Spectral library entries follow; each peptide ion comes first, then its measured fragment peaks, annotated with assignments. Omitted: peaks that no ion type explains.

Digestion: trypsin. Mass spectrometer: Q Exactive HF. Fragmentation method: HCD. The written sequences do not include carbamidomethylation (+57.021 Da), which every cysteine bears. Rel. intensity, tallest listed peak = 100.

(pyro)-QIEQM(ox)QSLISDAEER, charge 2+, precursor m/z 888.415
175.119 14 y1
197.128 15 a2
201.088 11 internal-AE
258.109 19 internal-EQ
276.102 14 internal-QM(ox)
304.162 21 y2
482.227 26 b4
504.243 27 y4
619.267 13 y5
629.260 34 b5
706.300 100 y6
757.323 13 b6
819.387 46 y7
932.469 19 y8
1019.501 58 y9
1147.563 31 y10
Confidence: high, 99%